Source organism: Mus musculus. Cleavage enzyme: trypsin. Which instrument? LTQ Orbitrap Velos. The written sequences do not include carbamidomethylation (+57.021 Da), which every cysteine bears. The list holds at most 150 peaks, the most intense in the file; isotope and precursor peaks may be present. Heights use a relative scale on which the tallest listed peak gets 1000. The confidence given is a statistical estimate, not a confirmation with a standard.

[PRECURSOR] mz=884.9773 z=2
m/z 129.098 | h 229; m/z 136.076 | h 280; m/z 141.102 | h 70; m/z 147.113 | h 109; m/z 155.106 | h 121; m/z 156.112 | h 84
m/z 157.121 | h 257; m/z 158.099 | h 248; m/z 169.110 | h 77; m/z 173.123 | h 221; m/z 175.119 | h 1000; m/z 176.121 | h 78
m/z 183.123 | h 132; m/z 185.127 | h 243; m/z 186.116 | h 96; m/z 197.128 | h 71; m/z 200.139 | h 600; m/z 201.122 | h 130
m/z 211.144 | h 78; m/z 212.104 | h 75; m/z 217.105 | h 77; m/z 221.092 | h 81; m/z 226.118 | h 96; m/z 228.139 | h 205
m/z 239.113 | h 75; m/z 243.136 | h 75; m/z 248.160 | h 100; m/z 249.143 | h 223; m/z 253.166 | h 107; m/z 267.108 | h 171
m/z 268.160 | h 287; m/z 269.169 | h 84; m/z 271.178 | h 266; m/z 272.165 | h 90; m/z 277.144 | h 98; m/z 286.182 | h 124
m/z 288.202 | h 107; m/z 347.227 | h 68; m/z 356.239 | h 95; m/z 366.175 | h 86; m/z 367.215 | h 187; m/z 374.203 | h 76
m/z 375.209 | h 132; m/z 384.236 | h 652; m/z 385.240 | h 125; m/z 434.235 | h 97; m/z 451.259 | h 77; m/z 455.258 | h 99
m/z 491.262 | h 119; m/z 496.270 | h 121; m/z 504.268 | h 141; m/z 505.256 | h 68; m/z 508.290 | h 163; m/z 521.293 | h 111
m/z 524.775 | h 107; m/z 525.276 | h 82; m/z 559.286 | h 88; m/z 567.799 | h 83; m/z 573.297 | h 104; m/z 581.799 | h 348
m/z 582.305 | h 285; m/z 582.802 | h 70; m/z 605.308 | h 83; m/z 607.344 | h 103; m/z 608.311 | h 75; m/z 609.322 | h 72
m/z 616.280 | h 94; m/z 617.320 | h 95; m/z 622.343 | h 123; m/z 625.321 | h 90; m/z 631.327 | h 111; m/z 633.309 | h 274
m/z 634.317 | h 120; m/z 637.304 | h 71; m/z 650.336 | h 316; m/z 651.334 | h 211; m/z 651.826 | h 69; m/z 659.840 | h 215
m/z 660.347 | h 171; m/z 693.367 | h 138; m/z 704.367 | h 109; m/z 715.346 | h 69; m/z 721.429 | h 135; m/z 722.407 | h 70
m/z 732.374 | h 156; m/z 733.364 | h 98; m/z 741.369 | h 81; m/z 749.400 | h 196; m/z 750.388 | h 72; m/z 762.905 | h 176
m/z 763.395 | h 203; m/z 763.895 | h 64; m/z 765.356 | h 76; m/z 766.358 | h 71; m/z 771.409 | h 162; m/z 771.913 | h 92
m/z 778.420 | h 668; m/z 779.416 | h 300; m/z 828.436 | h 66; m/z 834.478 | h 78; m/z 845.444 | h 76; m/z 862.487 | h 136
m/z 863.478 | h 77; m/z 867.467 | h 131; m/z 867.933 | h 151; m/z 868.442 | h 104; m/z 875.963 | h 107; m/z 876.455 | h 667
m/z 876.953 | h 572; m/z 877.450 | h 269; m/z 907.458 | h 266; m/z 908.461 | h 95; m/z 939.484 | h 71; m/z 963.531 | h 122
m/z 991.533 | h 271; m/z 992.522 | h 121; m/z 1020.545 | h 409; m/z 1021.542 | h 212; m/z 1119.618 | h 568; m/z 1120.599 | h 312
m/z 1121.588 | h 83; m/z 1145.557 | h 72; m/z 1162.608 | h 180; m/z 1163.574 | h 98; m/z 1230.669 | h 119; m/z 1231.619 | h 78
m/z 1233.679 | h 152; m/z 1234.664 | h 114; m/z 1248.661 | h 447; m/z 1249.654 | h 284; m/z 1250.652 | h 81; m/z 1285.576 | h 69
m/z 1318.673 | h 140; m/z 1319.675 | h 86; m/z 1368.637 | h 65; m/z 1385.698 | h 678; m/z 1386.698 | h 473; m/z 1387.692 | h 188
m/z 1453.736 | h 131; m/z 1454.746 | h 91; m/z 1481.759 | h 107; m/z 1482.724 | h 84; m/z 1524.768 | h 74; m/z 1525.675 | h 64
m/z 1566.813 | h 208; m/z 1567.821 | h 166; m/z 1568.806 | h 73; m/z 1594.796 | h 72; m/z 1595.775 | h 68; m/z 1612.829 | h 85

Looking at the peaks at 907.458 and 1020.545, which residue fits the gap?
It works out to 113.087, which fits leucine or isoleucine (L/I) (residue mass 113.084).

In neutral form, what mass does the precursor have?
Neutral mass = 2 × (m/z − 1.00728) = 1767.940 Da.

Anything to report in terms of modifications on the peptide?
No, none.

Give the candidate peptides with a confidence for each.
NIRHEVLEGNVGYLR (confidence 99%)

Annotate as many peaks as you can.
175.119 (y1); 1385.698 (y12); 778.420 (y7); 876.455 (p-17^2); 384.236 (b3); 200.139 (a2); 876.953 (p-17^2 iso1); 1119.618 (y10); 1386.698 (y12 iso1); 1248.661 (y11); 1020.545 (y9); 581.799 (b10^2); 650.336 (b5); 582.305 (b10^2 iso1); 1249.654 (y11 iso1); 136.076 (imm. Y); 633.309 (b5-17); 991.533 (b8); 877.450 (p-17^2 iso2); 907.458 (y8); 271.178 (y2-17); 659.840 (b12^2); 1021.542 (y9 iso1); 651.334 (b5 iso1); 749.400 (b6); 1387.692 (y12 iso2); 367.215 (b3-17); 1162.608 (b10); 762.905 (y13-17^2); 267.108 (internal HE); 660.347 (b12^2 iso1); 508.290 (y4); 771.409 (y13^2); 732.374 (b6-17); 504.268 (b4-17); 1318.673 (b12); 693.367 (y12^2); 862.487 (b7); 385.240 (b3 iso1); 622.343 (b11-18^2); 963.531 (a8); 496.270 (b8^2); 634.317 (b5-17 iso1); 491.262 (y4-17); 1230.669 (y11-18); 521.293 (b4); 631.327 (b11^2); 704.367 (y6-17); 875.963 (p-18^2); 288.202 (y2); 524.775 (b9^2); 1481.759 (b13); 573.297 (b10-17^2); 607.344 (y5); 434.235 (y3-17); 908.461 (y8 iso1); 356.239 (a3); 771.913 (y13^2 iso1); 366.175 (internal HEV); 1319.675 (b12 iso1); 525.276 (b9^2 iso1); 1250.652 (y11 iso2); 221.092 (internal GY); 741.369 (b13^2); 1231.619 (y11-17); 176.121 (y1 iso1); 451.259 (y3); 845.444 (b7-17); 243.136 (internal LE); 239.113 (internal HE-28); 1524.768 (y13-17); 1145.557 (b10-17); 582.802 (b10^2 iso2)

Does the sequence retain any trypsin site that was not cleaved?
Cleavage was missed after R3, for a total of 1.

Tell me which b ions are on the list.
b3, b4, b5, b6, b7, b8, b9, b10, b11, b12 and b13.

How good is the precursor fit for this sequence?
Since the calculated m/z is 884.9763, the error works out to +1.1 ppm.